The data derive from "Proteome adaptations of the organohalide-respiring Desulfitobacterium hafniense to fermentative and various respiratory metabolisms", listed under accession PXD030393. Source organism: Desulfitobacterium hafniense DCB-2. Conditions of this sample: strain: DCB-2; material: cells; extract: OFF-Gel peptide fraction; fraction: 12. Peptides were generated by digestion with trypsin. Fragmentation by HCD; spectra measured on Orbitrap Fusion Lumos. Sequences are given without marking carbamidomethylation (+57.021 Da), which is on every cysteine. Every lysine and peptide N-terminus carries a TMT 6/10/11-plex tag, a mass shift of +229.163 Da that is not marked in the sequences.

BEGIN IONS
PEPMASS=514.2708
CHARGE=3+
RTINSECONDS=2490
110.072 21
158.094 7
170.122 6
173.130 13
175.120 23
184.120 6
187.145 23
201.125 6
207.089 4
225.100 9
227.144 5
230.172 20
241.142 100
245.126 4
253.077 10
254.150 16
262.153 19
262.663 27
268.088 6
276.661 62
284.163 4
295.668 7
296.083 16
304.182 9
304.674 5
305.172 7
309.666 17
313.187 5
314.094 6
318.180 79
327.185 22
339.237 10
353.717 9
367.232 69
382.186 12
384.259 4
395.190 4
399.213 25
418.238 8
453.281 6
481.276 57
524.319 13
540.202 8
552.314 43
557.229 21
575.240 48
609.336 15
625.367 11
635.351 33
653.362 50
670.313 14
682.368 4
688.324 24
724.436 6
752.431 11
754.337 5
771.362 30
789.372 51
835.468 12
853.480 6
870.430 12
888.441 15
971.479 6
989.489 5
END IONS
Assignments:
110.072,imm H
158.094,y1-NH3+
173.130,TV-CO internal
175.120,y1+
184.120,b1++
201.125,TV internal
230.172,whole tag
241.142,b2++
245.126,y2-NH3+
262.153,y2+
276.661,b3++
314.094,CH[Oxidation] internal
318.180,b4-H2O++
327.185,b4++
339.237,a1+
367.232,b1+
395.190,y6++
418.238,b6-H2O++
453.281,a2+
481.276,b2+
524.319,a3+
552.314,b3+
557.229,y4-H2O+
575.240,y4+
625.367,a4+
635.351,b4-H2O+
653.362,b4+
670.313,y5-H2O+
688.324,y5+
724.436,a5+
752.431,b5+
771.362,y6-H2O+
789.372,y6+
835.468,b6-H2O+
853.480,b6+
870.430,y7-H2O+
888.441,y7+
971.479,y8-H2O+
989.489,y8+
Sequence: HNATVTICH[Oxidation]SR
Certainty: more likely than not, 70%
Neutral mass: 1539.791 Da